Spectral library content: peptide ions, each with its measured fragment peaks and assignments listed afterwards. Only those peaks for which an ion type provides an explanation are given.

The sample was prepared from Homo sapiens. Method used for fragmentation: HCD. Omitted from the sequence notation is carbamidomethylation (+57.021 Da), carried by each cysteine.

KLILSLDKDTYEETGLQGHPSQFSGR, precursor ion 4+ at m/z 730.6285
110.071|7.95[immonium H]  120.081|2.30[immonium F]  136.076|5.74[immonium Y]  175.120|2.49[y1]  199.180|3.99[internal-LI-CO]  201.124|3.04[internal-LS]
225.160|3.52[b2-NH3]  227.177|4.23[internal-LI]  242.187|15.44[b2]  338.243|4.14[b3-NH3]  355.271|16.48[b3]  389.696|6.97[y7++]
466.243|4.54[y4]  468.355|7.43[b4]  486.736|6.05[y9++]  542.251|5.55[y10-NH3++]  550.764|6.52[y10++]  635.820|28.44[y12++]
681.332|13.18[y6]  686.342|18.01[y13++]  726.125|6.26[p-H2O++++]  726.370|20.89[p-NH3++++]  741.858|5.32[y14-H2O++]  742.358|6.67[y14-NH3++]
750.863|17.00[y14++]  778.384|100.00[y7]  789.044|4.44[y21+++]  815.382|14.58[y15++]  818.055|18.86[y22+++]  855.747|13.10[y23+++]
893.433|31.76[y24+++]  896.916|18.19[y16++]  931.131|7.52[y25+++]  931.458|15.97[y25+++ M+1]  947.442|4.46[y17++]  947.949|5.92[y17++ M+1]
972.461|19.90[y9]  1004.961|7.86[y18++]  1100.526|5.26[y10]  1126.520|6.96[y20++]
Confidence: 99%